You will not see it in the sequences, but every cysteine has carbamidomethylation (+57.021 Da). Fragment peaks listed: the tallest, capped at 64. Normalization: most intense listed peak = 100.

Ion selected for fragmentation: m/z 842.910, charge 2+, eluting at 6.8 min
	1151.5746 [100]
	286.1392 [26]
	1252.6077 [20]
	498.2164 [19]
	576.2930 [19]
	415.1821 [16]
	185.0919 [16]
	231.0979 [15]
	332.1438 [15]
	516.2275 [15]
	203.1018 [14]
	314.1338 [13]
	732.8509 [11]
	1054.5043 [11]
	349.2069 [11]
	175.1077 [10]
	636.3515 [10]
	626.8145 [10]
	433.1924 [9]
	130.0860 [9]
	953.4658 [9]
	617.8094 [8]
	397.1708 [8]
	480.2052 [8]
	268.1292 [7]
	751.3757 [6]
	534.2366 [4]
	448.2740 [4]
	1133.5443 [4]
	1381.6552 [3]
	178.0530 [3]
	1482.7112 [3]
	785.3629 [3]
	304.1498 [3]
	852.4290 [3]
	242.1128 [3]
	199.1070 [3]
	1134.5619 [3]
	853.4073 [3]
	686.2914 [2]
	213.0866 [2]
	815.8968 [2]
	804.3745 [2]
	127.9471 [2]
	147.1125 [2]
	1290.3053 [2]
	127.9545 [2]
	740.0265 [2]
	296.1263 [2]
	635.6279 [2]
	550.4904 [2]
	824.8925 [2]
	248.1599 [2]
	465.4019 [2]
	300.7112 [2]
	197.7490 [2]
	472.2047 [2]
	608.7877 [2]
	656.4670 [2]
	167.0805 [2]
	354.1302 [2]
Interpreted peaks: 147.1125 is y_1 +K, 248.1599 is y_2 +T, 349.2069 is y_3 +T, 448.2740 is y_4 +V, 636.3515 is y_6 +ST, 751.3757 is y_7 +D, 852.4290 is y_8 +T, 953.4658 is y_9 +T, 1151.5746 is y_11 +PT, 576.2930 is y_11²⁺, 1252.6077 is y_12 +T, 626.8145 is y_12²⁺, 1381.6552 is y_13 +E, 1482.7112 is y_14 +T, 203.1018 is b_2 +TT, 304.1498 is b_3 +T, 433.1924 is b_4 +E, 534.2366 is b_5 +T, 130.0860 is y_1-NH3, 1134.5619 is y_11-NH3, 617.8094 is y_12-H2O²⁺, 732.8509 is y_14-H2O²⁺, 185.0919 is b_2-H2O, 286.1392 is b_3-H2O, 415.1821 is b_4-H2O, 516.2275 is b_5-H2O, 175.1077 is a_2, 199.1070 is TP internal, 213.0866 is TE-H2O internal, 231.0979 is TE internal, 314.1338 is TTE-H2O internal, 332.1438 is TTE internal
Rank 1: TTTETPTTTDSTVTTK - secure
Mods: none
Formula: C68H117N17O32
Matched intensity: 79%
From protein: Uncharacterized protein DDB_G0286299 (DDB_G0286299, Q54LY8)
Species: Dictyostelium discoideum
Precursor neutral mass: 1683.805 Da

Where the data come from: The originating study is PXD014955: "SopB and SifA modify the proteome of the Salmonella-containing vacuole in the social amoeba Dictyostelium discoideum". Organisms in this study: Dictyostelium discoideum and Salmonella enterica subsp. enterica serovar Typhimurium str. 14028S. Conditions of this sample: fraction: gel slice 1. Enzymatic digestion was performed using trypsin. Run on Q Exactive, fragmented with HCD.